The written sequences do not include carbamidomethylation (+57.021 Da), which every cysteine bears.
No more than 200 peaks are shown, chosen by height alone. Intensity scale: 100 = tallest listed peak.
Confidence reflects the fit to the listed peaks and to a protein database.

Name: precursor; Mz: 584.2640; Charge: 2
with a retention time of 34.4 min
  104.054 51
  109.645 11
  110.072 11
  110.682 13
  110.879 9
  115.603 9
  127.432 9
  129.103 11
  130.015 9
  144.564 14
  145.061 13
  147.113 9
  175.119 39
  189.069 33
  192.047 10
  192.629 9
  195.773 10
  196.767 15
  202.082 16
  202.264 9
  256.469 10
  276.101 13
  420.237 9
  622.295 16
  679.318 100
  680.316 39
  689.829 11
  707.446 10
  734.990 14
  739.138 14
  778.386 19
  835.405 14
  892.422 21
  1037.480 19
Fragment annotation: M immonium (104.054); internal GS (145.061); y1 (175.119); b2 (189.069); internal GSG (202.082); b3 (276.101); y5 (622.295); y6 (679.318); y6 iso1 (680.316); y7 (778.386); y8 (835.405); y9 (892.422)
Best match: MGSGGVGGQFDR
Conf.: 0.99
Molecular formula: C47H74N16O17S
Calculated monoisotopic mass: 1166.5139 Da
Error: -0.3 ppm
Bonds covered: 7 of 11
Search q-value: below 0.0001
Taxon: Dicentrarchus labrax
Residues the ladder does not order: M1-G2, G8-D11

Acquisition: Sample organism: Dicentrarchus labrax. Recorded for this sample: material: liver; time: 85 days of feeding. Cleavage enzyme: trypsin. Instrument = Q Exactive.